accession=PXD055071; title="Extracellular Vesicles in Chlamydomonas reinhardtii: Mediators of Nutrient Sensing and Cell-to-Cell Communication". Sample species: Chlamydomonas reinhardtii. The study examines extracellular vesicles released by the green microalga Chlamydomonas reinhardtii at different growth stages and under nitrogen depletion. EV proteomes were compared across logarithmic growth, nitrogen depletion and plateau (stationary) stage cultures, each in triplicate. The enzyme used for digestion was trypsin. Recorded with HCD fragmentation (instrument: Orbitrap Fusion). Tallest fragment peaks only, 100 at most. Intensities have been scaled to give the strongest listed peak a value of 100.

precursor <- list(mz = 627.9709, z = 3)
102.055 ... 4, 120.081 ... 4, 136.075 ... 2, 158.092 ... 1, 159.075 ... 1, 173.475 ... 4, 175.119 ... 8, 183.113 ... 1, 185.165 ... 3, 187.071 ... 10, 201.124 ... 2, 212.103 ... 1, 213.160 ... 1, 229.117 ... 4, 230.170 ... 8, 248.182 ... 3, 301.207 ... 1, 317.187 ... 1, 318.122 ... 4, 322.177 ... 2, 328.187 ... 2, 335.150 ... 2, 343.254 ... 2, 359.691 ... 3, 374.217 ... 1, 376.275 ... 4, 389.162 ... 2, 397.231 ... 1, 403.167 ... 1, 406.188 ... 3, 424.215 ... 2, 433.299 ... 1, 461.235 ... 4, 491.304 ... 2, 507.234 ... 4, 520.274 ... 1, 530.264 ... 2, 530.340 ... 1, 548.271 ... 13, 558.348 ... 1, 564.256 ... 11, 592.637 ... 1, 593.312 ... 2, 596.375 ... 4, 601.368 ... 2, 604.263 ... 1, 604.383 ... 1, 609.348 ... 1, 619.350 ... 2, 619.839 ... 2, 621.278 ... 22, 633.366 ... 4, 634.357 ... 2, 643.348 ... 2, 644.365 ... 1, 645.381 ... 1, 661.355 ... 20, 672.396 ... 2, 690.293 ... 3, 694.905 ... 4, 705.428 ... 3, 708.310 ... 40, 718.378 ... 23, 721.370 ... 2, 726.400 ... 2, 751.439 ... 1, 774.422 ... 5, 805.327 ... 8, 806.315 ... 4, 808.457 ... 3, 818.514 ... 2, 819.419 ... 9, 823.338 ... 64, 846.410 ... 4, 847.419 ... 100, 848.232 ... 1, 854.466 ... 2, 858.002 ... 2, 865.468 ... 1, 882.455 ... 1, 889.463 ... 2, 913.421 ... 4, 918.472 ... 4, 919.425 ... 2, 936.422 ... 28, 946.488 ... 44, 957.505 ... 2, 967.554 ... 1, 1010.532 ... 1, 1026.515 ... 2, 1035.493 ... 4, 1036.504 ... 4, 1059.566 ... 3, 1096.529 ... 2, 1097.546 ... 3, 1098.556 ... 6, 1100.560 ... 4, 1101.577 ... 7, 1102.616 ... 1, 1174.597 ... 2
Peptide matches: {"(+229.16)-AC(+57.02)SLGEVIDSGGTAC(+57.02)R": "confident, 99%"}
Calculated mass: 1880.8923 Da
Error: -0.8 ppm
Cleavages seen: 15 of 15
Protein match: EF-hand domain-containing protein (CHLRE_01g040850v5, A0A2K3E7D7)
Taxon: Chlamydomonas reinhardtii
Neutral mass: 1880.891 Da
Peak assignments: 175.119 y1 | 335.150 y2 | 406.188 y3 | 507.234 y4 | 564.256 y5 | 621.278 y6 | 708.310 y7 | 823.338 y8 | 936.422 y9 | 1035.493 y10 | 301.207 b1 | 461.235 b2 | 548.271 b3 | 661.355 b4 | 718.378 b5 | 847.419 b6 | 946.488 b7 | 1059.566 b8 | 1174.597 b9 | 158.092 y1-17 | 318.122 y2-17 | 389.162 y3-17 | 805.327 y8-18 | 806.315 y8-17 | 403.167 y8-18(2+) | 530.264 b3-18 | 643.348 b4-18 | 520.274 a3 | 819.419 a6 | 159.075 int. GT | 183.113 int. SL-18 | 185.165 int. VI-28 | 187.071 int. GE | 201.124 int. SL | 213.160 int. VI | 229.117 int. EV | 328.187 int. VID | 102.055 imm(E) | 230.170 intact tag | 1036.504 y10 isotope